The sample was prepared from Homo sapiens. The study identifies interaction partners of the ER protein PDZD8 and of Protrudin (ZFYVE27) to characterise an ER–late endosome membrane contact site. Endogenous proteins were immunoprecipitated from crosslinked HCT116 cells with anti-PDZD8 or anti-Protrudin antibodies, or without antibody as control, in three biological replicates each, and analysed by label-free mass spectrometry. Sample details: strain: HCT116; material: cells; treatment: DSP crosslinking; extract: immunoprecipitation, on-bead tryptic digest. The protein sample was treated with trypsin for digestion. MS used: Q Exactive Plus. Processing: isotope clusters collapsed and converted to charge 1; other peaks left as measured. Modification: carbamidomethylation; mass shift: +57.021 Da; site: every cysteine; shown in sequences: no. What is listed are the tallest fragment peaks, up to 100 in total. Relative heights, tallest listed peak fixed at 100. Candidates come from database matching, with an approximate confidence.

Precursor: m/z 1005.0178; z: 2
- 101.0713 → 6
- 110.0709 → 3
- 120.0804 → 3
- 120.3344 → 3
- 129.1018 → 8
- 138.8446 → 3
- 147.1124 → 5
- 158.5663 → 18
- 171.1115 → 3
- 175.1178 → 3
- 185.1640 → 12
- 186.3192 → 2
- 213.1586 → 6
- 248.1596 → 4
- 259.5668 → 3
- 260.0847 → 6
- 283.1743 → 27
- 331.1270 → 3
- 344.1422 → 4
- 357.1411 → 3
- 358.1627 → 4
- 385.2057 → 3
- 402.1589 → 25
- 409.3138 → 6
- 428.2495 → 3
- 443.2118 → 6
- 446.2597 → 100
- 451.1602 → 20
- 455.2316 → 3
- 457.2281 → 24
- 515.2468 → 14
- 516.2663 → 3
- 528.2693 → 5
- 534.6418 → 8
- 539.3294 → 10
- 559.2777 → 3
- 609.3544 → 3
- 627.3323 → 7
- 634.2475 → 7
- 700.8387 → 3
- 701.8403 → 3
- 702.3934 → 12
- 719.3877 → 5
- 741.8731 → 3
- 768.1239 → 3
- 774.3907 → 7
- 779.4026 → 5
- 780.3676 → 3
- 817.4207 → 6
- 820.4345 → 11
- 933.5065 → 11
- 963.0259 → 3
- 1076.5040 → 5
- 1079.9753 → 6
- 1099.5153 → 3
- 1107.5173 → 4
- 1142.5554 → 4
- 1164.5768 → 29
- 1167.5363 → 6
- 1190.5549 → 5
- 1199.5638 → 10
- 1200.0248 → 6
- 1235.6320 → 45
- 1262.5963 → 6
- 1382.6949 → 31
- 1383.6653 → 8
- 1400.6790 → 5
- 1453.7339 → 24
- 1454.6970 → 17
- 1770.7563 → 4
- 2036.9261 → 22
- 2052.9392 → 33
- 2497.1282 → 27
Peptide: VIEDVAFACALTSSVPTTK, almost certain, 99%
Molecular formula: C88H145N21O30S
Monoisotopic mass: 2008.0187 Da
Precursor mass error: +1.2 ppm
Explained intensity: 40%
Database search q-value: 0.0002
Organism: Homo sapiens
Neutral mass: 2008.021 Da
Stretches of unproven order: V1-I2, E3-D4, A8-A10, S13-V15, P16-T17
Assigned peaks: 120.0804 = Imm-F, 129.1018 = y1-H2O, 147.1124 = y1, 171.1115 = int(VA), 185.1640 = a2, 213.1586 = b2, 248.1596 = y2, 344.1422 = int(EDV), 385.2057 = int(SVPT), 428.2495 = y4-H2O, 446.2597 = y4, 457.2281 = b4, 627.3323 = b6, 719.3877 = y7, 820.4345 = y8, 1076.5040 = b10, 1235.6320 = y12, 1382.6949 = y13, 1453.7339 = y14